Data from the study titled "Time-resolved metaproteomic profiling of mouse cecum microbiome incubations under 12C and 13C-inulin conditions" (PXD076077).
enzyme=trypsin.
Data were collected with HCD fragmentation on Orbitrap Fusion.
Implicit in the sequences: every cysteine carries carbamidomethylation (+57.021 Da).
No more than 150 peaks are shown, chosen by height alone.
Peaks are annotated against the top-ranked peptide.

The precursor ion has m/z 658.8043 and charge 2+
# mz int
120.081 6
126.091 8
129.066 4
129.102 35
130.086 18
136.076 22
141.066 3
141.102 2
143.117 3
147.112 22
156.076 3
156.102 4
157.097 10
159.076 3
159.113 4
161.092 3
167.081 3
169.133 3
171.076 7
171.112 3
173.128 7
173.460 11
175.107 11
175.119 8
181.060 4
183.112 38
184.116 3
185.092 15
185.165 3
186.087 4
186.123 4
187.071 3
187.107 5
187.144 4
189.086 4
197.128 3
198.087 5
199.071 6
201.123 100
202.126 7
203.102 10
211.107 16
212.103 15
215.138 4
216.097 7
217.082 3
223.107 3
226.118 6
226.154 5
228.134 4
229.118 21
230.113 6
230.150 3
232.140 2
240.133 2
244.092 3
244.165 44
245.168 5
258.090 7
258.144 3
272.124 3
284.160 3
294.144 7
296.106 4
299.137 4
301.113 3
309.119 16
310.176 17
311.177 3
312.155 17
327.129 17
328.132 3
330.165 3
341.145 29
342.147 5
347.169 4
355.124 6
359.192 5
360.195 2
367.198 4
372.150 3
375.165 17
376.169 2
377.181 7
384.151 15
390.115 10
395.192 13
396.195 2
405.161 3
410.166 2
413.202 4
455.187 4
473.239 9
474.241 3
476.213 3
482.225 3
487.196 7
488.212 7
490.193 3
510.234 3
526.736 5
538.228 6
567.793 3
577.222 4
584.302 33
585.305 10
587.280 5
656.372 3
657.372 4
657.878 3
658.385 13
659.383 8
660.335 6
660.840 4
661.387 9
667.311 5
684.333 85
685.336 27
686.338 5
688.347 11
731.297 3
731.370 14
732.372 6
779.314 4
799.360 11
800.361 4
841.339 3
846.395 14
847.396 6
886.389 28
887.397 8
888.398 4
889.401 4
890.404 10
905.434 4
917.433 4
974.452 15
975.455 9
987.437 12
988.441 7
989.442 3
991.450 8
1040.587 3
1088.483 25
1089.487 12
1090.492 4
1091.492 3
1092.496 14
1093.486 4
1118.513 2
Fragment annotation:
- 201.123: a2
- 684.333: y5
- 129.102: y1-H2O
- 886.389: y7
- 685.336: y5 iso1
- 1088.483: y9
- 136.076: immonium Y
- 147.112: y1
- 229.118: b2
- 130.086: y1-NH3
- 310.176: y2
- 312.155: b3-H2O
- 327.129: int. DPN
- 375.165: int. PNY
- 211.107: b2-H2O
- 1089.487: y9 iso1
- 987.437: y8
- 799.360: y6
- 473.239: y3
- 887.397: y7 iso1
- 202.126: a2 iso1
- 988.441: y8 iso1
- 538.228: int. PNYY
- 686.338: y5 iso2
- 667.311: y5-NH3
- 587.280: y4
- 1090.492: y9 iso2
- 413.202: b4-H2O
- 889.401: y7 iso3
- 888.398: y7 iso2
- 800.361: y6 iso1
- 1091.492: y9 iso3
- 474.241: y3 iso1
- 311.177: y2 iso1
- 405.161: int. TTSD
- 330.165: b3
- 989.442: y8 iso2
- 490.193: int. DPNY
- 328.132: int. DPN iso1
- 376.169: int. PNY iso1
Candidate peptides:
1) EVTTSDPNYYK | 99%
PTMs: none | Molecular formula: C58H85N13O22 | Calculated monoisotopic mass: 1315.5932 Da | Mass error: +0.6 ppm | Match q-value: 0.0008